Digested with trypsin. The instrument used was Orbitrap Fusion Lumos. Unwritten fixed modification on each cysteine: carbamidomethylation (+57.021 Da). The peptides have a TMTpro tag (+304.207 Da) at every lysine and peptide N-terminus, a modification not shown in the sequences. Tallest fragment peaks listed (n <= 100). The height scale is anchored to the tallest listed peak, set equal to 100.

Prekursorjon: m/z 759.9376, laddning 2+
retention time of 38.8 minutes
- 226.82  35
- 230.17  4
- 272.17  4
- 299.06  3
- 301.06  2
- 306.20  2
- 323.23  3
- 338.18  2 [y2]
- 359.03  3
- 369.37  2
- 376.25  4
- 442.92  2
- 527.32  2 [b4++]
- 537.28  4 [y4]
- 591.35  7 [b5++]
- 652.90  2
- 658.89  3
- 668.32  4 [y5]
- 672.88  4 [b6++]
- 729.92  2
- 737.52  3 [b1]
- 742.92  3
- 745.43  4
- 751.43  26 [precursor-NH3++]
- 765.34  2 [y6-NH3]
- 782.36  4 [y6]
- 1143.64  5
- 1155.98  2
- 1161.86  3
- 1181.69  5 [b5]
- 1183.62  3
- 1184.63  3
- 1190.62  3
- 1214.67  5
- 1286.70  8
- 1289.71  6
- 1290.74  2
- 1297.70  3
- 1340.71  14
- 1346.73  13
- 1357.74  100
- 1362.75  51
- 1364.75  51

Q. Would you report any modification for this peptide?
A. No reportable modification.

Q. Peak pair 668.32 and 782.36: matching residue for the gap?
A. The observed gap, 114.04, agrees with the residue mass of asparagine (N), 114.04.

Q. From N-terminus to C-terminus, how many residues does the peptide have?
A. Residues: 7.

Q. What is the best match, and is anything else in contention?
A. KNMAQYR (prob. 99%)

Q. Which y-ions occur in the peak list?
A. y2, y4, y5 and y6.